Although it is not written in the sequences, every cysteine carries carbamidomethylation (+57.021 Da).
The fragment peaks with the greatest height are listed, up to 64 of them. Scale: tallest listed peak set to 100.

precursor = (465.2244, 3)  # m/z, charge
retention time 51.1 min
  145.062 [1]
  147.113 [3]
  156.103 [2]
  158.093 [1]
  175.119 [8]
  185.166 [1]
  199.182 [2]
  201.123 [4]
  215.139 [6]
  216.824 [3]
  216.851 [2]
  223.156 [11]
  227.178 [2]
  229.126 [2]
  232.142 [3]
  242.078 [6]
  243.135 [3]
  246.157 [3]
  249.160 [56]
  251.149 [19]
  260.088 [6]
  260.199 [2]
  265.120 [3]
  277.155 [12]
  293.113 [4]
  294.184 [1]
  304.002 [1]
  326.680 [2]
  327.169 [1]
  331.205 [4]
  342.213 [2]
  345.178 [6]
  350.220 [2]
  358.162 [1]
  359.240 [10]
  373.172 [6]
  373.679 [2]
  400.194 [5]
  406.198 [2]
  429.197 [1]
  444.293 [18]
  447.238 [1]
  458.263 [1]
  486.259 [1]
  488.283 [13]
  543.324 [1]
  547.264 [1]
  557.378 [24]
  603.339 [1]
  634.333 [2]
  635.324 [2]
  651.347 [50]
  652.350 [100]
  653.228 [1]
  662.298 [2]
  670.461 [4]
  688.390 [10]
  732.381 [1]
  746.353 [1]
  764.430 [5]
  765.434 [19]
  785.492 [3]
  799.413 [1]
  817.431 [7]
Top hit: RQDFDEDDILK
Estimated confidence: fairly confident
Modifications: none
Calculated mass: 1392.6521 Da
Bonds covered: 6 of 10
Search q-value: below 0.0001
Protein: Eukaryotic translation initiation factor 5B (EIF5B, F1N6Y7)
Position in protein: 50-60
Identified fragments: 147.113: y1; 260.199: y2; 603.339: y5; 732.381: y6; 400.194: b3; 547.264: b4; 662.298: b5
Probable co-eluting peptide: GSDIIIVGR, charge 2, m/z 465.27; its peaks: 145.062: b2; 175.119: y1; 232.142: y2; 260.088: b3; 373.172: b4; 444.293: y4; 486.259: b5; 557.378: y5; 670.461: y6; 785.492: y7

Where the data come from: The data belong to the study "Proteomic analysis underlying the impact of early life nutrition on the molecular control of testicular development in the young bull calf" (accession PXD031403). Taxon: Bos taurus. Sample conditions: material: testes parenchyma. Protease for the digest: trypsin. The measurements used Q Exactive as the mass spectrometer and HCD for fragmentation.